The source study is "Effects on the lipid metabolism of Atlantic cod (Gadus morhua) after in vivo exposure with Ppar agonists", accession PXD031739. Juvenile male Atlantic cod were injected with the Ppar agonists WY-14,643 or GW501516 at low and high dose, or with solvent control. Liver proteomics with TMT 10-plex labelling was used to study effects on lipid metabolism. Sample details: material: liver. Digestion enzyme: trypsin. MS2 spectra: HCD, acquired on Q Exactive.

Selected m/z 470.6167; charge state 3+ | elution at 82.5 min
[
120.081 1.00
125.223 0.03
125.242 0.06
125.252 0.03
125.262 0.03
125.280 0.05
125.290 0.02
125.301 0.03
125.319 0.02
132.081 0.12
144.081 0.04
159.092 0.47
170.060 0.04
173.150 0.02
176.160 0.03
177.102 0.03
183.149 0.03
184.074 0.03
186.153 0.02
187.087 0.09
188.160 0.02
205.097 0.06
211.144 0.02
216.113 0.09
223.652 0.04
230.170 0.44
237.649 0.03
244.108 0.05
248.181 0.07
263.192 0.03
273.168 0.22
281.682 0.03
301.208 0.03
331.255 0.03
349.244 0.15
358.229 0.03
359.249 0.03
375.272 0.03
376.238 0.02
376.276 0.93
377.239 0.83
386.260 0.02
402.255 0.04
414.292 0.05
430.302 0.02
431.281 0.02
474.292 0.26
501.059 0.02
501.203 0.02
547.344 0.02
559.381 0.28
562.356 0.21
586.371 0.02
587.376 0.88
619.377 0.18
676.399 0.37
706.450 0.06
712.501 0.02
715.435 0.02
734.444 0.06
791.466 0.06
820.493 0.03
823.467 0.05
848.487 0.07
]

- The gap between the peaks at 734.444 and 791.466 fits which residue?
  The peaks are 57.022 apart, matching glycine (G) with residue mass 57.021.

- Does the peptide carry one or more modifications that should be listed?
  Yes. Present: a TMT 6/10/11-plex tag on the N-terminus and a TMT 6/10/11-plex tag on K8.

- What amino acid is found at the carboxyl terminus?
  That is lysine (K).

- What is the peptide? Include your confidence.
  (tmt)-FPLFGGWK(tmt)
ID confidence: high

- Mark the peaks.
  120.081 imm F, 159.092 imm W, 177.102 int. FG-CO, 183.149 int. PL-CO, 205.097 int. FG, 211.144 int. PL, 216.113 int. GW-CO, 230.170 cleaved tag, 244.108 int. GW, 273.168 y2-NH3^2+, 281.682 y2^2+, 349.244 a1, 359.249 y1-NH3, 376.276 y1, 377.239 b1, 474.292 b2, 559.381 a3, 562.356 y2, 587.376 b3, 619.377 y3, 676.399 y4, 706.450 a4, 734.444 b4, 791.466 b5, 820.493 a6, 823.467 y5, 848.487 b6

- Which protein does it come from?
  Dolichyl-diphosphooligosaccharide--protein glycosyltransferase subunit 1 (A0A8C5AK96), residues 315 to 322; number of other genes with the same peptide: 6.